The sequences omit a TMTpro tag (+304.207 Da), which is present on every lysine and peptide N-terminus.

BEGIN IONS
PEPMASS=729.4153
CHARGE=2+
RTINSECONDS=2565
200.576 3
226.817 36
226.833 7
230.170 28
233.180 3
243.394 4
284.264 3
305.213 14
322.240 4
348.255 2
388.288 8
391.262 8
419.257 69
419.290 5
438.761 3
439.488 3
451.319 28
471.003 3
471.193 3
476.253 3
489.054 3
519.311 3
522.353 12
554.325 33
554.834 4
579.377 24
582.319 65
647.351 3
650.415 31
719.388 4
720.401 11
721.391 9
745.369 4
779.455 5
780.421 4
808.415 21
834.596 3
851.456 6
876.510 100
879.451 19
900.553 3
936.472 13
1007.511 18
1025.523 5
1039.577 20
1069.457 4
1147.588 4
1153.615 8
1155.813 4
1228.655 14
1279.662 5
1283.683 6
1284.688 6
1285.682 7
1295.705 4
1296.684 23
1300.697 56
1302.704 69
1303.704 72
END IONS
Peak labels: y1 +K 451.319, y2 +A 522.353, y3 +G 579.377, y4 +A 650.415, y5 +E 779.455, y6 +P 876.510, y6(2+) 438.761, y7 +Y 1039.577, b1 +N 419.257, b2 +Y 582.319, b4 +PE 808.415, b5 +A 879.451, b6 +G 936.472, b7 +A 1007.511, a1 391.262, a2 554.325, a4 780.421, a5 851.456, intact tag 305.213
Likeliest peptide: NYPEAGAK
Confidence: very high
Runners-up: nothing close
Modifications: only the fixed ones | Formula: C53[13C]14H106N12[15N]4O19 | Matched intensity: 52% | Bond coverage: 7 of 7 | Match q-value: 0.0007 | Source protein: Uncharacterized protein (Bd3345, Q6MI31) | Protein positions: 298-305 | Neutral mass: 1456.816 Da | Order not shown by the fragments: none

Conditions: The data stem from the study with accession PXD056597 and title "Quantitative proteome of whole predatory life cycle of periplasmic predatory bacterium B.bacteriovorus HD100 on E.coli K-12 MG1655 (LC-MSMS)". Sample origin: Bdellovibrio bacteriovorus HD100. Conditions of this sample: strain: HD100 and K-12 MG1655; material: cell pellet; genotype: wild type; medium: Ca/HEPES buffer. The peptides come from proteins digested with trypsin. Acquired on Orbitrap Fusion Lumos.